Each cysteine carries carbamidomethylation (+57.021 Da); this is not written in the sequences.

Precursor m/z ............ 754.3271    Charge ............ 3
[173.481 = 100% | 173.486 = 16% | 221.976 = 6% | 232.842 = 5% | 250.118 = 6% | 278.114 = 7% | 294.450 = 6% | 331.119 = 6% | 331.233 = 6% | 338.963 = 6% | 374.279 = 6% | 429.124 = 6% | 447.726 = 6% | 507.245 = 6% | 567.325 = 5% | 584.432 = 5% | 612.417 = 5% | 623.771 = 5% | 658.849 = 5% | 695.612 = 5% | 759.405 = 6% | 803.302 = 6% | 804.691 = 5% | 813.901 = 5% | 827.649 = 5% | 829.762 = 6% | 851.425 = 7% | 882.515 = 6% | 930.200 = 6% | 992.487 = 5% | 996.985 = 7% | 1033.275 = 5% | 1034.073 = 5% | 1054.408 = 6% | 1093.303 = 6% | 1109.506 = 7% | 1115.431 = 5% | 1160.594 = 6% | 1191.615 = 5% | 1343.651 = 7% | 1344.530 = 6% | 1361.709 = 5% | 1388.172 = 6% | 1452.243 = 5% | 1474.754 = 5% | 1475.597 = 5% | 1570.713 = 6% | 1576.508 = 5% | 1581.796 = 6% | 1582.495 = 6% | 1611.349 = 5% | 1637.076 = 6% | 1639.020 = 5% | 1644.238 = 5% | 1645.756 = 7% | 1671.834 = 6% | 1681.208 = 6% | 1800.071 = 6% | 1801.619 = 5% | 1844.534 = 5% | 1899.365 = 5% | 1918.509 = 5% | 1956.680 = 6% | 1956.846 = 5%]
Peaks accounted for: 331.233: y(3), 851.425: y(8), 1109.506: y(10), 278.114: b(2), 250.118: a(2)
Candidate: NYAGM[Oxidation]VQEDQEEGNDAYALK (0.60)

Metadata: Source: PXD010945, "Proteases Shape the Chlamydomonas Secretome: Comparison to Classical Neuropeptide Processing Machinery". Sample source (organism): Chlamydomonas reinhardtii. Sample conditions: material: soluble secretome of mating gametes; extract: SDS-PAGE gel slice, tryptic digest. The proteins underwent trypsin digestion. Instrument and fragmentation method: Orbitrap Fusion, HCD.